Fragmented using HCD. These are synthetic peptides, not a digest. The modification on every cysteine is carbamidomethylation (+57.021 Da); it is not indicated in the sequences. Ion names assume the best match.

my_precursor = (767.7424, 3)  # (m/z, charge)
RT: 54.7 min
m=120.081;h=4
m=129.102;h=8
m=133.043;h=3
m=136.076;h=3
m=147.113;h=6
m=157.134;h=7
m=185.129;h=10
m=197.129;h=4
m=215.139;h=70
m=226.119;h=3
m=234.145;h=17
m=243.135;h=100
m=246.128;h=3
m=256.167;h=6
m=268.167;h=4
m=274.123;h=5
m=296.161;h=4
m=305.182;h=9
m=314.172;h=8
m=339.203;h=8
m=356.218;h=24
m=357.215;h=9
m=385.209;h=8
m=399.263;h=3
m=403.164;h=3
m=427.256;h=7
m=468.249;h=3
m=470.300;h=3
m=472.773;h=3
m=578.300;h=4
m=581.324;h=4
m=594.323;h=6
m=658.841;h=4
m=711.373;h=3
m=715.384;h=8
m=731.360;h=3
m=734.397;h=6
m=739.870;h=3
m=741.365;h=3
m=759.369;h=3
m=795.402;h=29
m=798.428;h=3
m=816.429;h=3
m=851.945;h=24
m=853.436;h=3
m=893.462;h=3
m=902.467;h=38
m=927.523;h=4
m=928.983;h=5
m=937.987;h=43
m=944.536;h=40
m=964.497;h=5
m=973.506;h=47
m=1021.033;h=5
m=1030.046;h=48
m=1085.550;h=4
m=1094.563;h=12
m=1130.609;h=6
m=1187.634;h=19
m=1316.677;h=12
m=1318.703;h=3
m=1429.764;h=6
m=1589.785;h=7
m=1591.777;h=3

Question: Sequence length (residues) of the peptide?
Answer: Length: 20 residues.

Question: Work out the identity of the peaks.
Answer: y1 (147.113), y2 (234.145), y3 (305.182), y5 (578.300), y6 (734.397), y8 (944.536), y8^2 (472.773), y9 (1130.609), y10 (1187.634), y10^2 (594.323), y11 (1316.677), y11^2 (658.841), y12 (1429.764), y12^2 (715.384), y13 (1589.785), y13^2 (795.402), y14^2 (851.945), y15^2 (902.467), y16^2 (937.987), y17^2 (973.506), y18^2 (1030.046), y19^2 (1094.563), b2 (243.135), b3 (356.218), b4 (427.256), y1-18 (129.102), y15-18^2 (893.462), y16-18^2 (928.983), y17-18^2 (964.497), y18-18^2 (1021.033), y19-18^2 (1085.550), b6-18 (581.324), a2 (215.139), a4 (399.263), int LA-28 (157.134), int LA (185.129), int LC-28 (246.128), int LAA (256.167), int LC (274.123), int ELA-18 (296.161), int ELA (314.172), int LAAT (357.215), int ELAA (385.209), int CLE (403.164), imm C(cam) (133.043)

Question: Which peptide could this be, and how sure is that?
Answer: IELAATLCLEGWPLRCLASK
Certainty: 0.99

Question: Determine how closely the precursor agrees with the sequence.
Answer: The calculated m/z comes out at 767.7413, for an error of +1.4 ppm.

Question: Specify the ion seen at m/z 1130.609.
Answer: At m/z 1130.609 the ion is y9, which denotes the last 9 residues (WPLRCLASK), charge 1+.

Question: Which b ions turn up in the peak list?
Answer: b2, b3 and b4.

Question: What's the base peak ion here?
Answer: The annotation at m/z 243.135 is b2, which stands for the first 2 residues (IE), charge 1+.